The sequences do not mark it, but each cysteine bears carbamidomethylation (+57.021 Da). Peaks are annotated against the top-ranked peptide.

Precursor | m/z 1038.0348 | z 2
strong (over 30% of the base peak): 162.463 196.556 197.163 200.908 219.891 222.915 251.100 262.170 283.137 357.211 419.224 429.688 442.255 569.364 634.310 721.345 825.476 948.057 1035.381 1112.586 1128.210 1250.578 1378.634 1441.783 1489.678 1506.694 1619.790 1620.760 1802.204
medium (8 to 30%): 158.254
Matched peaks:
- 419.224: y4
- 634.310: y6
- 721.345: y7
- 1250.578: y12
- 1378.634: y13
- 1506.694: y14
- 1619.790: y15
- 357.211: b3
- 569.364: b5
- 825.476: b7
- 1112.586: b10
- 1489.678: y14-17
Interpretation: KLDVLQQTADEISSQTGNK
Conf.: 99%
PTMs: none
Mass error: +0.4 ppm
Explained intensity: 48%
Bonds covered: 9 of 18
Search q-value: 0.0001
From protein: 2,4-dienoyl-CoA reductase [(3E)-enoyl-CoA-producing], mitochondrial (DECR1, A0A671UXB6)
Taxon: Sparus aurata

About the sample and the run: The origin of the sample is Sparus aurata. Enzyme used for proteolysis: trypsin. For these measurements the instrument was Q Exactive.